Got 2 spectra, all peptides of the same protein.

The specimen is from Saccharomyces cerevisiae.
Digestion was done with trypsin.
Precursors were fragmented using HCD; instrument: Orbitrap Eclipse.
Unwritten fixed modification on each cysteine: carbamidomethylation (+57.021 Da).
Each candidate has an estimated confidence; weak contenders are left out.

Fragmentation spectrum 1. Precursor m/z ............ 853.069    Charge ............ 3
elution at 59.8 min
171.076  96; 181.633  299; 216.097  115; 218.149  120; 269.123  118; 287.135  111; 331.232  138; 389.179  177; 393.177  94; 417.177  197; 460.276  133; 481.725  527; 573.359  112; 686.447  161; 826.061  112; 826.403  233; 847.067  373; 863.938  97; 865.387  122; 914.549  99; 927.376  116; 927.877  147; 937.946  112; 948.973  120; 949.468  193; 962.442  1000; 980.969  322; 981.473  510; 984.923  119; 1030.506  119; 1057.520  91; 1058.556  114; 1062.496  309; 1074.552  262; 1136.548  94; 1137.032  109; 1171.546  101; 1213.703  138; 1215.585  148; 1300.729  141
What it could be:
1) QSAFYSM[+15.9949]CEHSGELDILIELAK	99%
Annotation:
b2	216.097
y2	218.149
b3-H2O	269.123
b3	287.135
y3	331.232
b4-NH3	417.177
y4	460.276
y5	573.359
y6	686.447
p-H2O+++	847.067
y15++	863.938
y8	914.549
b16-H2O++	927.376
b16-NH3++	927.877
y17-CH4SO++	948.973
y17-CH4SO++ M+1	949.468
y17++	980.969
y17++ M+1	981.473
y18-CH4SO++	1030.506
y18++	1062.496
y20++	1171.546
y11	1213.703
y12	1300.729

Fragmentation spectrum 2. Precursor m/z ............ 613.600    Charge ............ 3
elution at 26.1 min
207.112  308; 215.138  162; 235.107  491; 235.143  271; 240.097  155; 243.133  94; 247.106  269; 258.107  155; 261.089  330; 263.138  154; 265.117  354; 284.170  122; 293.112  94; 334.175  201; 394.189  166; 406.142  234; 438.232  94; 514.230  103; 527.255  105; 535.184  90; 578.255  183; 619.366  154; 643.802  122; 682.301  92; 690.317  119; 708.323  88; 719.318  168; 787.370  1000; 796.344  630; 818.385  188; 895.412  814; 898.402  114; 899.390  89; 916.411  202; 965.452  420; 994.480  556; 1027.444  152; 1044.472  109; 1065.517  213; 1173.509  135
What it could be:
1) EYMEIEQEPYNEHK	99%
Annotation:
y3++	207.112
EI-CO internal	215.138
EQ-H2O internal	240.097
EI internal	243.133
EQ internal	258.107
ME internal	261.089
a2	265.117
y2	284.170
b2	293.112
y6++	394.189
b3-H2O	406.142
y8-NH3++	514.230
y4	527.255
b4-H2O	535.184
y9-H2O++	578.255
y10++	643.802
y5	690.317
y11++	708.323
y6	787.370
y7-H2O	898.402
y7-NH3	899.390
y7	916.411
y8-NH3	1027.444
y8	1044.472
y9	1173.509

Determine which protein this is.
ATP-dependent bile acid permease (YBT1, P32386).